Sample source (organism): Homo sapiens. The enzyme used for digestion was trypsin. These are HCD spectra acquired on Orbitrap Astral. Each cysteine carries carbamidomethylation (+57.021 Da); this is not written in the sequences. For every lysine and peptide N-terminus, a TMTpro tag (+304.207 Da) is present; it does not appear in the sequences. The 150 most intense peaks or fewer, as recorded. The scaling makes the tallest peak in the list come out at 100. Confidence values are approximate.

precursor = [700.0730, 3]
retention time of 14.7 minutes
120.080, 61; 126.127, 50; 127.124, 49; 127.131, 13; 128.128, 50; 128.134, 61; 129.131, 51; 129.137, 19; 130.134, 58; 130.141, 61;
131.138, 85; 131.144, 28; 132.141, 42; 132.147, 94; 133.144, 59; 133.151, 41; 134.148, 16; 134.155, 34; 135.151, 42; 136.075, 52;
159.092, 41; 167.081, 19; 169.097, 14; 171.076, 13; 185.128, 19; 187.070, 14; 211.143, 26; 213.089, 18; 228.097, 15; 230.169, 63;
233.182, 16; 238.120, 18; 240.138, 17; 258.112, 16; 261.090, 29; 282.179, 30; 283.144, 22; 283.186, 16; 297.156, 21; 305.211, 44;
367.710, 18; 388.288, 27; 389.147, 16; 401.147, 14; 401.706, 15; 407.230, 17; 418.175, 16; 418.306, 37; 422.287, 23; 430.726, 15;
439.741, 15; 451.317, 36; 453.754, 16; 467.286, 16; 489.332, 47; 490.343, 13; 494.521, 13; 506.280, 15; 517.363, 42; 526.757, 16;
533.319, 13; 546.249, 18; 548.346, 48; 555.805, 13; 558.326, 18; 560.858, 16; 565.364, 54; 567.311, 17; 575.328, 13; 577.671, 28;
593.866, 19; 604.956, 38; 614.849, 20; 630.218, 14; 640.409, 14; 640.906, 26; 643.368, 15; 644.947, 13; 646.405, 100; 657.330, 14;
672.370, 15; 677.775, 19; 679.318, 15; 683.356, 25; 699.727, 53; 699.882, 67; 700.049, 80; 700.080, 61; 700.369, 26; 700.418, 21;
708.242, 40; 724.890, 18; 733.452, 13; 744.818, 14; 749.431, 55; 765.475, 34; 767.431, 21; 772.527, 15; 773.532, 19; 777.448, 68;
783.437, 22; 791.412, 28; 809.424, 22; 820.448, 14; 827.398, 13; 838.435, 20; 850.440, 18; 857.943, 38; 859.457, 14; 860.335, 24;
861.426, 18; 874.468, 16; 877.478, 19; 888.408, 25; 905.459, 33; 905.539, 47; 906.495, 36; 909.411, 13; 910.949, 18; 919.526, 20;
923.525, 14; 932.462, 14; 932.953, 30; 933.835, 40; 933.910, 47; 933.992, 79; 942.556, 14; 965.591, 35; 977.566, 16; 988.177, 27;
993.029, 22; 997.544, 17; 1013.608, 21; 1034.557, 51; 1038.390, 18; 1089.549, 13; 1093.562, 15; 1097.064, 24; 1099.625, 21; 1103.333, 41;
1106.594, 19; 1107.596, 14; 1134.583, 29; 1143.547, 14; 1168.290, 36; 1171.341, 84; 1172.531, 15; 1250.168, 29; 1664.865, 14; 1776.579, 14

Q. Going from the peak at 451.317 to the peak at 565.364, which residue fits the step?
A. A difference of 114.047 is observed; it matches asparagine (N), residue mass 114.043.

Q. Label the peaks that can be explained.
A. 451.317 y1, 565.364 y2, 765.475 y4, 965.591 y6, 791.412 y11 2+, 418.306 b1, 517.363 b2, 646.405 b3, 777.448 b4, 906.495 b5, 1034.557 b6, 548.346 y2-NH3, 305.211 intact tag, 126.127 reporter ion, 127.124 reporter ion, 127.131 reporter ion, 128.128 reporter ion, 128.134 reporter ion, 129.131 reporter ion, 129.137 reporter ion, 130.134 reporter ion, 130.141 reporter ion, 131.138 reporter ion, 131.144 reporter ion, 132.141 reporter ion, 132.147 reporter ion, 133.144 reporter ion, 133.151 reporter ion, 134.148 reporter ion, 134.155 reporter ion, 135.151 reporter ion

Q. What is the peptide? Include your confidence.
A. LVEMEQVLSSLNK
ID confidence: high

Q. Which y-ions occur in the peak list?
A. y1, y2, y4, y6 and y11.

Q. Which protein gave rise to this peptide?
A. ABC-type organic anion transporter ABCA8 (ABCA8, O94911), residues 818 to 830.

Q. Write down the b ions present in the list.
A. b1, b2, b3, b4, b5 and b6.